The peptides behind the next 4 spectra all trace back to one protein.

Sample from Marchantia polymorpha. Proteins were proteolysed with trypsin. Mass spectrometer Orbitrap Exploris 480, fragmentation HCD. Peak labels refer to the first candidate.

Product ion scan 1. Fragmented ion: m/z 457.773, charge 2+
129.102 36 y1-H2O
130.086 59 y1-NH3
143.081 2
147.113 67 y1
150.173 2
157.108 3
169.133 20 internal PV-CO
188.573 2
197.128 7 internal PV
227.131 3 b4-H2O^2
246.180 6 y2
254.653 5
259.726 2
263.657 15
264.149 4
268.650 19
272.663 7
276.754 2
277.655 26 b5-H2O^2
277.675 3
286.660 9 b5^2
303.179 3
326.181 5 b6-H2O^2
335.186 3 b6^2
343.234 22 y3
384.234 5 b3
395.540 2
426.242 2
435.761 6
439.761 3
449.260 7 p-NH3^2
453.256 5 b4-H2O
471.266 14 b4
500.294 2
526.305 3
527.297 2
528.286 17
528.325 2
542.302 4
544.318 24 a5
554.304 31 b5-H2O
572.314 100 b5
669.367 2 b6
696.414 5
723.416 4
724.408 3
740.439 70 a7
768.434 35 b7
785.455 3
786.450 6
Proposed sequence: RINSTPVK [confident, 98%]

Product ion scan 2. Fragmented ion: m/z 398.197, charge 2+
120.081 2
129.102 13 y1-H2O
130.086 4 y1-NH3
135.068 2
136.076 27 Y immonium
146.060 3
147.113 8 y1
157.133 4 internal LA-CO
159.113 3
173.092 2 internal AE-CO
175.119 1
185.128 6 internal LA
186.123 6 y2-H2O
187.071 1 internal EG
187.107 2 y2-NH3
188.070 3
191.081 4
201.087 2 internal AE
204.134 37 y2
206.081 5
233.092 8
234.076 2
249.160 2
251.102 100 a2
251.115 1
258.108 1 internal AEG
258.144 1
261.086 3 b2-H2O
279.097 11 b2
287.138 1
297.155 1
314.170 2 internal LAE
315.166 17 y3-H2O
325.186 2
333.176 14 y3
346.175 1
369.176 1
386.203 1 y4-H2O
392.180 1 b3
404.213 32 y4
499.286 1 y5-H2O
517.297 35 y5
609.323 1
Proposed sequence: DYLAEGK [confident, 99%]

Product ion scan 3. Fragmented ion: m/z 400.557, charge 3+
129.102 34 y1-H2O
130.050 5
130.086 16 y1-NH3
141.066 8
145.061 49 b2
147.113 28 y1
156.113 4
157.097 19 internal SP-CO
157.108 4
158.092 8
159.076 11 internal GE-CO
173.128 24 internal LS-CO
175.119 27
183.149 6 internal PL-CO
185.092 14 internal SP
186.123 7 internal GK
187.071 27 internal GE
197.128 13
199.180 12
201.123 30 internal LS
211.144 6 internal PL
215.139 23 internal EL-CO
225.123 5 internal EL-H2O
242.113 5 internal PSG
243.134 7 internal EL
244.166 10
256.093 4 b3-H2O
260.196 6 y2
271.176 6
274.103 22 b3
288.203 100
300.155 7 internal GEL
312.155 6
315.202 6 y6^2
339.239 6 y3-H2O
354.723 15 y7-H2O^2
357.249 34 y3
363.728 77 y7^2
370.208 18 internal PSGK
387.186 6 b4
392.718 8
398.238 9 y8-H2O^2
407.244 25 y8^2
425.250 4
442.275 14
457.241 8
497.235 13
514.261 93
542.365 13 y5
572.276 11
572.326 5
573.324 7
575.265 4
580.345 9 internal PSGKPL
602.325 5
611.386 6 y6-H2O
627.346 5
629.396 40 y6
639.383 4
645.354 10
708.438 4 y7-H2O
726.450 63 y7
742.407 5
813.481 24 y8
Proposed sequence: SGELSPSGKPLK [confident, 99%]

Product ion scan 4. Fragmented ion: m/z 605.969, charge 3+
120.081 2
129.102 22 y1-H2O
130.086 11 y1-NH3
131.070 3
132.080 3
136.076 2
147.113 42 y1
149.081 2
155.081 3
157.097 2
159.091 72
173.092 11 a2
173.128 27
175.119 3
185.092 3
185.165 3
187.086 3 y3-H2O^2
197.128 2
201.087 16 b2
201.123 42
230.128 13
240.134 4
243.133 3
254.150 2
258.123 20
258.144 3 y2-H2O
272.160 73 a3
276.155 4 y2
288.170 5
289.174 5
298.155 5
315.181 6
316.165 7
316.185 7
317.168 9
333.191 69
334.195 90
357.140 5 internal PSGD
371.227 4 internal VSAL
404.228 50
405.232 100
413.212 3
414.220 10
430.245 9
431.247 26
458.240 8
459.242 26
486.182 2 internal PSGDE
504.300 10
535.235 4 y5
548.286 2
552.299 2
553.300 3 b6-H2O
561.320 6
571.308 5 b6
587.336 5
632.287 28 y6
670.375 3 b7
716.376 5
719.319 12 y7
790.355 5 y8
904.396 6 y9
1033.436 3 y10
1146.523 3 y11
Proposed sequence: AEVSALVLENASPSGDEK [confident, 99%]

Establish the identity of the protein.
C2H2-type domain-containing protein (AXG93_2294s1380, A0A176WEI8).

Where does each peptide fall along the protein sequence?
RINSTPVK (382-389), DYLAEGK (441-447), SGELSPSGKPLK (469-480), AEVSALVLENASPSGDEK (921-938).

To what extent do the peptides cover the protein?
45/1153 residues (4%).